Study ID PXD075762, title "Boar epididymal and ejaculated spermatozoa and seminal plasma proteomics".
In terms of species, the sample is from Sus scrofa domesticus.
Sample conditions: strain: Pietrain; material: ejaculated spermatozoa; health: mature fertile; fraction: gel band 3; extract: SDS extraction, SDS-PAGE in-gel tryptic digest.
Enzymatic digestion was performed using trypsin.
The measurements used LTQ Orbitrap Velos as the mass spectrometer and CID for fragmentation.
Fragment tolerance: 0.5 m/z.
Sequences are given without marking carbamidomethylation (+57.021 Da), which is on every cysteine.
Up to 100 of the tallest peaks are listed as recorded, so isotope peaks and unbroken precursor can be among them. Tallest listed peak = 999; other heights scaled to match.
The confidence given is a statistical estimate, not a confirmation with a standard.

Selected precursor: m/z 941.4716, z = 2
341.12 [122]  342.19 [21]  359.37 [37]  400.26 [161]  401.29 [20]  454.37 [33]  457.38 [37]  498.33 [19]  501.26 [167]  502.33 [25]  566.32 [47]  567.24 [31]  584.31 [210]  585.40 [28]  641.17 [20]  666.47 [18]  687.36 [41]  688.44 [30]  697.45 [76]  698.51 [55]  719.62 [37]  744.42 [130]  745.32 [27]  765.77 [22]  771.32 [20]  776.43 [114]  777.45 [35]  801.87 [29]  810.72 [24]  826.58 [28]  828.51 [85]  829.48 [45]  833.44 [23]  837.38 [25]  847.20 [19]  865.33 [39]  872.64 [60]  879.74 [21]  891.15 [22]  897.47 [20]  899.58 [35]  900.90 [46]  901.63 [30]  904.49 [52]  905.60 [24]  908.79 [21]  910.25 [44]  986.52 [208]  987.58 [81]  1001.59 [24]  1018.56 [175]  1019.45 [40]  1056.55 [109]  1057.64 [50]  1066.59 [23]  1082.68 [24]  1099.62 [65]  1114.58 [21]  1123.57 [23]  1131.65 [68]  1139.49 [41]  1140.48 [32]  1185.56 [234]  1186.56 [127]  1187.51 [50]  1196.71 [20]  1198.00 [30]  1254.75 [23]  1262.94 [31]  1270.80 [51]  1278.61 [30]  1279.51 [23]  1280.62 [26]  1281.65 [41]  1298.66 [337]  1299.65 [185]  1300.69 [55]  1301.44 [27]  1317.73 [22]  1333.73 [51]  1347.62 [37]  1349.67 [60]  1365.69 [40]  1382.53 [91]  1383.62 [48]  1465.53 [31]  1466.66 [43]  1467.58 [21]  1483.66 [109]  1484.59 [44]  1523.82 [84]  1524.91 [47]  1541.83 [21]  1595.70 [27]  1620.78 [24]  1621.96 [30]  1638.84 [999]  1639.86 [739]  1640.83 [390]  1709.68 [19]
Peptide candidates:
* TTRPWGEVEELPQDPK 99%
Modifications: none
Chemical formula: C83H128N22O28
Calculated monoisotopic mass: 1880.9268 Da
Precursor mass error: +1.0 ppm
Cleavages seen: 5 of 15
Precursor neutral mass: 1880.929 Da
Order taken from the database: T1-E7, V8-E9, P12-D14, P15-K16
Fragment annotation:
341.12 b3-H2O or y3-H2O
566.32 y5-H2O
584.31 y5
585.40 y5 isotope
697.45 y6
826.58 y7
828.51 b7
829.48 b7 isotope
1056.55 b9
1057.64 b9 isotope
1185.56 b10
1186.56 b10 isotope
1280.62 b11-H2O
1281.65 b11-NH3
1298.66 b11
1299.65 b11 isotope
1523.82 y13 or b13
1620.78 b14-H2O
1638.84 b14
1639.86 b14 isotope